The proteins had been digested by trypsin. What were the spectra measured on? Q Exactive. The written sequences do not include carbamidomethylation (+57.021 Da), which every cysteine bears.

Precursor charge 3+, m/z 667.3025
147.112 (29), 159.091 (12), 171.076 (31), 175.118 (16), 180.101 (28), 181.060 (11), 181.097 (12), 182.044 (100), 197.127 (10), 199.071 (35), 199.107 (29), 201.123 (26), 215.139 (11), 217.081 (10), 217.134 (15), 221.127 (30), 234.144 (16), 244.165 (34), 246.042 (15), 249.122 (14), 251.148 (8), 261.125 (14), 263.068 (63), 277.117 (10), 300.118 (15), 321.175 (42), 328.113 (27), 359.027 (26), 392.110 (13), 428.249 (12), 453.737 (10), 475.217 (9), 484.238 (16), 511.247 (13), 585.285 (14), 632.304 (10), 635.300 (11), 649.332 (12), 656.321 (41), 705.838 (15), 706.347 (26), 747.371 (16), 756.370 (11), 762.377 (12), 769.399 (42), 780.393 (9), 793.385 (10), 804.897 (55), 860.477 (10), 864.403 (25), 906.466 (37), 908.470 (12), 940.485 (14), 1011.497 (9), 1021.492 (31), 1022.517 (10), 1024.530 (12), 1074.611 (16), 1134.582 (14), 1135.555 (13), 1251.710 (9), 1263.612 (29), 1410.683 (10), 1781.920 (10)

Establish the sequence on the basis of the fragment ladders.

The precursor has m/z 667.3025 and charge 3+, which gives a neutral mass of 1998.886 Da.

y series (read from the C-terminus; start 19.018, water plus a proton):
y1 147.112: +128.094 = K
y2 234.144: +87.032 = S
y3 321.175: +87.031 = S
y4 484.238: +163.063 = Y
y5 585.285: +101.047 = T
y6 656.321: +71.036 = A
y7 769.399: +113.078 = L/I
y8 906.466: +137.067 = H
y9 1021.492: +115.026 = D
y10 1134.582: +113.090 = L/I
y11 1263.612: +129.030 = E
y12 1410.683: +147.071 = F
The whole peptide (MH+) lies 589.21 above the last y ion, matching an open gap

b ions, from the N-terminus, starting at a proton (1.007):
b2 263.068: +262.061 = a gap, perhaps D + M(+15.99)
b3 392.110: +129.042 = E

Joining the ladders at b 392.110 and y 1410.683: 198.11 = a gap, perhaps P + T

Result: <gap 262.061>E<gap 198.11>FELDHLATYSSK, incomplete where a mass is shown. Each L may be isoleucine.

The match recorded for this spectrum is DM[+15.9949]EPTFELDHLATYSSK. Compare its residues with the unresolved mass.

262.061: DM[+15.9949], 262.062 by calculation
198.11: PT, 198.100 by calculation
Total: 1998.888 Da calculated, 1998.886 Da from the precursor.

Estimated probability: 99%
Identified fragments:
263.068: b2
804.897: y14++
321.175: y3
769.399: y7
656.321: y6
906.466: y8
199.071: b2-CH4SO
1021.492: y9
221.127: internal-TF-CO
1263.612: y11
199.107: internal-PT
147.112: y1
328.113: b3-CH4SO
484.238: y4
234.144: y2
747.371: y13-H2O++
705.838: y12++
585.285: y5
249.122: internal-TF
1134.582: y10
392.110: b3
511.247: y9++
181.097: internal-PT-H2O
756.370: y13++
453.737: y8++
632.304: y11++
1410.683: y12
277.117: internal-FE
475.217: internal-EPTF
251.148: internal-HL